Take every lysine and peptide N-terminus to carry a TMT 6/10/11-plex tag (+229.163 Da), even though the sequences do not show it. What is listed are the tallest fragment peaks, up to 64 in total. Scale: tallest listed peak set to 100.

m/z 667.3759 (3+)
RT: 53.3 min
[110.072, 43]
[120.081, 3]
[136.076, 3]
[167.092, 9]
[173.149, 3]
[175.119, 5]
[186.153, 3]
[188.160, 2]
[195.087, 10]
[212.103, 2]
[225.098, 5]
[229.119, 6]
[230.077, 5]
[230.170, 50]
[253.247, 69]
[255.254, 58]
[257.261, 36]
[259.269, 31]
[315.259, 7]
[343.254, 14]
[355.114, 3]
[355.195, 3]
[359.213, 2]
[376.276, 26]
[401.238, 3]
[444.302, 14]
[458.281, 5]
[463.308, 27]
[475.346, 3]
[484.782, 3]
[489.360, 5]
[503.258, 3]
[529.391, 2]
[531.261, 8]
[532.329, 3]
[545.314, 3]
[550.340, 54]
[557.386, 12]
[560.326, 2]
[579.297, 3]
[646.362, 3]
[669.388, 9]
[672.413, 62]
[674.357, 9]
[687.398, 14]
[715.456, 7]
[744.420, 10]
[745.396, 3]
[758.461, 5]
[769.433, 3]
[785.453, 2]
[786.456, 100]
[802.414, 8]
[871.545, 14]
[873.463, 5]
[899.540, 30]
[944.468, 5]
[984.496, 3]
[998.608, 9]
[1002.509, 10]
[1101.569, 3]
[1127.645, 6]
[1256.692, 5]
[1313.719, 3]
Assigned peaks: 376.28 (y1), 463.31 (y2), 550.34 (y3), 687.40 (y4), 744.42 (y5), 873.46 (y6), 1002.51 (y7), 1101.57 (y8), 343.25 (b1), 444.30 (b2), 557.39 (b3), 672.41 (b4), 786.46 (b5), 899.54 (b6), 998.61 (b7), 1127.65 (b8), 1256.69 (b9), 1313.72 (b10), 532.33 (y3-H2O), 669.39 (y4-H2O), 984.50 (y7-H2O), 769.43 (b5-NH3), 315.26 (a1), 529.39 (a3), 758.46 (a5), 871.55 (a6), 167.09 (internal-GH-CO), 195.09 (internal-GH), 225.10 (internal-HS), 229.12 (internal-LD), 230.08 (internal-DN), 110.07 (imm(H)), 230.17 (intact tag)
Suggested sequence: LTLDNIVEEGHSSK
ID confidence: 0.99
Runners-up: none in contention
Calculated mass: 1999.0992 Da
Mass error: +3.3 ppm
Explained intensity: 66%
Bond coverage: 13 of 13
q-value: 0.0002
Protein: UDP-glycosyltransferase 83A1 (KIW84_036092, A0A9D4Y3Z8)
Species: Pisum sativum
Precursor neutral mass: 1999.106 Da
Order not fixed by the main ion series: none

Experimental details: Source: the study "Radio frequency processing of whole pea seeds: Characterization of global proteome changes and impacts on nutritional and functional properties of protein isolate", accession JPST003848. The biological source of the sample is Lathyrus oleraceus subsp. oleraceus. The sample: material: seed protein isolate. Proteolytic enzyme: trypsin. The experiment used Q Exactive as its mass spectrometer.